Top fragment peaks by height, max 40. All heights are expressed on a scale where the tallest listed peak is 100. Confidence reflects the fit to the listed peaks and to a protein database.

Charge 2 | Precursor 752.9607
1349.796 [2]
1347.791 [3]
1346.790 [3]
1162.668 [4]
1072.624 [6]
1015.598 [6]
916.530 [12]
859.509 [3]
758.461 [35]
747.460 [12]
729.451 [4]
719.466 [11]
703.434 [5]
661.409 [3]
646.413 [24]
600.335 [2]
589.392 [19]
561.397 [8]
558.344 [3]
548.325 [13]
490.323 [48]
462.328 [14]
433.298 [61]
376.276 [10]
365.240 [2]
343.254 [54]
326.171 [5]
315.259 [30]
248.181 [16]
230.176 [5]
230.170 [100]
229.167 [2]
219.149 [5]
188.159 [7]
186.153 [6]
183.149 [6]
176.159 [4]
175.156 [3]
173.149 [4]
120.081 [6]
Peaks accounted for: y1 +K(+229.16) 376.276; y2 +G 433.298; y3 +D 548.325; y4 +I 661.409; y5 +P 758.461; y6 +T 859.509; y7 +G 916.530; y8 +V 1015.598; y9 +F 1162.668; b1 +(+229.16)-L 343.254; b2 +F 490.323; b3 +V 589.392; b4 +G 646.413; b5 +T 747.460; b8 +PID 1072.624; b5-H2O 729.451; a1 315.259; a2 462.328; a3 561.397; a5 719.466; int. PID 326.171; imm. F 120.081; intact tag 230.170
First choice: (+229.16)-LFVGTPIDGK(+229.16), 99%
PTMs: a TMT 6/10/11-plex tag on the N-terminus and a TMT 6/10/11-plex tag on K10 | Chemical formula: C65[13C]8H119N13[15N]2O18 | Monoisotopic mass: 1503.9067 Da | Mass error: +0.1 ppm | Taxon: Rattus norvegicus | Measured neutral mass: 1503.907 Da | Stretches of unproven order: none

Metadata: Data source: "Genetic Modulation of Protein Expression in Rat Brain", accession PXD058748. Organism: Rattus norvegicus. Recorded for this sample: material: whole brain. Digestion enzyme: trypsin. Spectra were acquired by HCD fragmentation; the instrument was Orbitrap Fusion.